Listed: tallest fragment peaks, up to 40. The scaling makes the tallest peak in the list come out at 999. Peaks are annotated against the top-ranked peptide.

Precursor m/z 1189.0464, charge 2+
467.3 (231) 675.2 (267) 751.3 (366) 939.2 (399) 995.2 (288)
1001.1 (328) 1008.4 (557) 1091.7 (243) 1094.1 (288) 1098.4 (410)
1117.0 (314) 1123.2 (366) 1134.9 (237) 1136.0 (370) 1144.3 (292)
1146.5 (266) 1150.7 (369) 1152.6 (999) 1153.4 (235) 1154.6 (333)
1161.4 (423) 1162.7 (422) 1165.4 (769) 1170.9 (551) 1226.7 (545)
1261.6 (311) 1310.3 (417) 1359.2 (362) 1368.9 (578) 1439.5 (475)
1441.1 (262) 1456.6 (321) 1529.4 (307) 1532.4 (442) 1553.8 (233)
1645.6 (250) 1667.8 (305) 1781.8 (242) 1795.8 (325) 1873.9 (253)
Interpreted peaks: 1154.6 [y10] | 1368.9 [y12] | 1439.5 [y13] | 1667.8 [y15]
Candidate: DSSFTTADIADVDFAAM[+15.9949]QLSQK (0.60); alternatively anything else (0.40)

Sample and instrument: The sample comes from Ceratopteris richardii. Sample conditions: run type: fraction series; material: frond extract; extract: native extract, size exclusion chromatography. Protease: trypsin. Recorded on Orbitrap Fusion. The fragment scans are low resolution (about ±0.5 m/z).